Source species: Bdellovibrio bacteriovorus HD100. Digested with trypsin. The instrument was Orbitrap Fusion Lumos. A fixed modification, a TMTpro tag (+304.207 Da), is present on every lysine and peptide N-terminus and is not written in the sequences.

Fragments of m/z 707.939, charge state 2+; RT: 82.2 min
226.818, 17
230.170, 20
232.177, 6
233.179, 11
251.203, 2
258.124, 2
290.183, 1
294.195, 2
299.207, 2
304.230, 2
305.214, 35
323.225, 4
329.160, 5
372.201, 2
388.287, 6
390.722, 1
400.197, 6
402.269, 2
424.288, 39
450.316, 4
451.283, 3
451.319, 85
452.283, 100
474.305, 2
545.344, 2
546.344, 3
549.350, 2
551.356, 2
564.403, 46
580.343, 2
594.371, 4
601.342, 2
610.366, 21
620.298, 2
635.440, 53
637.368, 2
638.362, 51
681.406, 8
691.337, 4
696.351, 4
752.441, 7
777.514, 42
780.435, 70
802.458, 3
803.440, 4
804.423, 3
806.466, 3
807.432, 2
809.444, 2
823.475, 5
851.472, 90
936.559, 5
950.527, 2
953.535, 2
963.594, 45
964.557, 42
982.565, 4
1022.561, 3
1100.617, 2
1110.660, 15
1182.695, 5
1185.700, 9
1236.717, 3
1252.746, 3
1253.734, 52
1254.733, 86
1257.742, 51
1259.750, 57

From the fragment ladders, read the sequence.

The 2+ precursor at m/z 707.939 corresponds to a neutral mass of 1413.863 Da.

y series from the C-terminal end, starting value H2O + H+ (19.018):
y1 451.319: +432.301 = K(+304.21)
y2 564.403: +113.084 = L/I
y3 635.440: +71.037 = A
y5 777.514: +142.074 = maybe A + A
y6 963.594: +186.080 = W
Gap from the last y ion to MH+: 451.28 = F with the terminal +304.21

The b ladder begins at 1.007 (a proton) and is read from the N-terminus:
b1 452.283: +451.276 = F with the terminal +304.21
b2 638.362: +186.079 = W
b4 780.435: +142.073 = maybe A + A
b5 851.472: +71.037 = A
b6 964.557: +113.085 = L/I
From the end of the b ladder to the whole peptide (MH+, less water): 432.30 = K(+304.21)

So far the sequence reads FW(142.073 Da)ALK, with masses in place of the unread parts. Read L as L or I.

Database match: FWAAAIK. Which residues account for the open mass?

142.073 Da is AA, whose residues add up to 142.074.
Calculated mass 1413.863 Da; observed 1413.863 Da.

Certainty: 90%
Annotated peaks: 258.124 -> internal WA | 305.214 -> whole tag | 329.160 -> internal WAA | 400.197 -> internal WAAA | 424.288 -> a1 | 451.319 -> y1 | 452.283 -> b1 | 564.403 -> y2 | 610.366 -> a2 | 635.440 -> y3 | 638.362 -> b2 | 681.406 -> a3 | 752.441 -> a4 | 777.514 -> y5 | 780.435 -> b4 | 823.475 -> a5 | 851.472 -> b5 | 936.559 -> a6 | 963.594 -> y6 | 964.557 -> b6